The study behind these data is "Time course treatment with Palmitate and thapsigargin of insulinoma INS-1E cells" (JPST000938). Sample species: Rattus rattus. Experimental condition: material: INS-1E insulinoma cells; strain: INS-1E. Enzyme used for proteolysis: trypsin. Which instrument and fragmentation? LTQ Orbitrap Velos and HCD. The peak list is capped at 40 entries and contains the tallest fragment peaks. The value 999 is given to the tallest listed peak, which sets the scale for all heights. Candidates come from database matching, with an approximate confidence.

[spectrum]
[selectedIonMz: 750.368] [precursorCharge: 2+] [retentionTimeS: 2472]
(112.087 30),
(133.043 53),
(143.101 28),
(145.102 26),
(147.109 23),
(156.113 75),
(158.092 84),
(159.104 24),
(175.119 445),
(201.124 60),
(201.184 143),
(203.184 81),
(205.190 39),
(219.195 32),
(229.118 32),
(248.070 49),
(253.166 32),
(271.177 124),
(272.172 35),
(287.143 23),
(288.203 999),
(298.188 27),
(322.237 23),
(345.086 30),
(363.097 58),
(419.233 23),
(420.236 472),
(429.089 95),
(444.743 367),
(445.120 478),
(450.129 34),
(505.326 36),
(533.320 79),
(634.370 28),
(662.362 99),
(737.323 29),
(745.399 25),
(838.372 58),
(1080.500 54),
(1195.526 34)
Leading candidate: (+304.21)-DLETSC(+57.02)SDIR
Estimated confidence: confident, 99%
PTMs: an iTRAQ 8-plex tag on the N-terminus and carbamidomethylation on C6
Molecular formula: C53[13C]7H102N17[15N]O24S
Calculated monoisotopic mass: 1498.7240 Da
Matched intensity: 64%
Cleavages seen: 6 of 9
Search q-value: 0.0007
Precursor neutral mass: 1498.721 Da
Order taken from the database: S5-D8
Marked peaks: 112.087: Imm-R-NH3; 133.043: Imm-C(cam); 158.092: y1-NH3; 175.119: y1; 201.124: internal DI-CO; 229.118: internal DI; 248.070: internal SC(+57.02); 271.177: y2-NH3; 288.203: y2; 345.086: internal C(+57.02)SD-H2O; 363.097: internal C(+57.02)SD; 420.236: b1; 450.129: internal SC(+57.02)SD; 505.326: a2; 533.320: b2; 634.370: a3; 662.362: b3; 737.323: y6; 745.399: b4-H2O; 838.372: y7; 1080.500: y9